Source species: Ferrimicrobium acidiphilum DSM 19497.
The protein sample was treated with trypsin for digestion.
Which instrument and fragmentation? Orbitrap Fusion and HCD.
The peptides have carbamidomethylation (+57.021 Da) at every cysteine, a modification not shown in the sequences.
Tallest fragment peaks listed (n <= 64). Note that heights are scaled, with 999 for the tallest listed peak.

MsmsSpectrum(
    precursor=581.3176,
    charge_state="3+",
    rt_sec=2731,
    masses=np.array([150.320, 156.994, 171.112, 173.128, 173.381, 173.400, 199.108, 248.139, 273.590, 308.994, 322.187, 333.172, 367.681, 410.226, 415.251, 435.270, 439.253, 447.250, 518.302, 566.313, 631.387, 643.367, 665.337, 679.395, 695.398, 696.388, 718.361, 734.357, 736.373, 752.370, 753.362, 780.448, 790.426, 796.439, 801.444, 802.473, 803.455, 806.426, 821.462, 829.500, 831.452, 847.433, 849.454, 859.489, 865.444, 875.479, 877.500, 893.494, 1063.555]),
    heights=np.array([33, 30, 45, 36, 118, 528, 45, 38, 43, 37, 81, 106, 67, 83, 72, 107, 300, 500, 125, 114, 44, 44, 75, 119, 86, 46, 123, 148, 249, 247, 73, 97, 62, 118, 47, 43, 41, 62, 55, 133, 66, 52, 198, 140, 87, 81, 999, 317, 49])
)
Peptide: KFEIM(+15.99)SIPTLMLFR
How sure: high, 99%
PTMs: oxidation on M5; Formula: C81H132N18O20S2; Monoisotopic mass: 1740.9307 Da; Mass error: +0.2 ppm; Explained intensity: 47%; Cleavages seen: 9 of 13; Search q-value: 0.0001; From protein: Thioredoxin (trxA2, A0A0D8FT52); Location: 70-83; Observed mass: 1740.931 Da
Fragment ions: 171.112: internal-PT-CO | 199.108: internal-PT | 322.187: y2 | 333.172: b5++ | 367.681: b6-H2O++ | 435.270: y3 | 439.253: y7++ | 518.302: b4 | 566.313: y4 | 665.337: b5 | 679.395: y5 | 734.357: b6-H2O | 752.370: b6 | 780.448: y6 | 847.433: b7-H2O | 859.489: y7-H2O | 865.444: b7 | 877.500: y7 | 1063.555: b9